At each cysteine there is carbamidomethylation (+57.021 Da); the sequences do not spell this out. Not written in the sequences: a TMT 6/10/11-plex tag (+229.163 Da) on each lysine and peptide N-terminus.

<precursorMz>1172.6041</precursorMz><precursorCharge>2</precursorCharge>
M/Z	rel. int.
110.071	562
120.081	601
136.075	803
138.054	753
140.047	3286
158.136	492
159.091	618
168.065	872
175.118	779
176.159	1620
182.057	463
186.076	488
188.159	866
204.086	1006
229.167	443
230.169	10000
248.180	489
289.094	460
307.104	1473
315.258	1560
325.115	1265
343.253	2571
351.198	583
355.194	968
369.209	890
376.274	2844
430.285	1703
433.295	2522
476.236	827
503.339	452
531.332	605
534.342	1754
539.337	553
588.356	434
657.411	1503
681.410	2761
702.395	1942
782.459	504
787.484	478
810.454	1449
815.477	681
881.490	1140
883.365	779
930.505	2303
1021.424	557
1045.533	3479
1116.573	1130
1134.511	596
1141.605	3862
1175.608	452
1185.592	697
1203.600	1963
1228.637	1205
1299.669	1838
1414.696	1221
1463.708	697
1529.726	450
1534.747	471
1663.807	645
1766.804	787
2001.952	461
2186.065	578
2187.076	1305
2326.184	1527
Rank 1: LSTGNLDDASPYAEFTGK
Est. probability: 0.99
Elemental formula: C98[13C]8H164N22[15N]2O35
Calculated monoisotopic mass: 2343.2000 Da
Bond coverage: 16 of 17
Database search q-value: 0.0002
Order taken from the database: P11-Y12
Fragment assignments: y1 376.274, y2 433.295, y3 534.342, y4 681.410, y5 810.454, y6 881.490, y8 1141.605, y9 1228.637, y10 1299.669, y11 1414.696, y12 1529.726, y17 2001.952, b1 343.253, b2 430.285, b3 531.332, b4 588.356, b5 702.395, b6 815.477, b7 930.505, b8 1045.533, b9 1116.573, b10 1203.600, b12 1463.708, b13 1534.747, b14 1663.807, b10-H2O 1185.592, a1 315.258, a3 503.339, a6 787.484, a10 1175.608, imm F 120.081, imm Y 136.075, intact tag 230.169

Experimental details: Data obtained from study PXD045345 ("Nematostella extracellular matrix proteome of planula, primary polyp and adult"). Species sampled: Nematostella vectensis. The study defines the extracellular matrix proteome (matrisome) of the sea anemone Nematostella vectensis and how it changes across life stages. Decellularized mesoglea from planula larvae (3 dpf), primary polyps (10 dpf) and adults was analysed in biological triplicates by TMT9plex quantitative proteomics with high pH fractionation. Conditions of this sample: material: decellularized mesoglea (extracellular matrix). Peptides were produced with trypsin as the protease. Mass spectrometer: Q Exactive.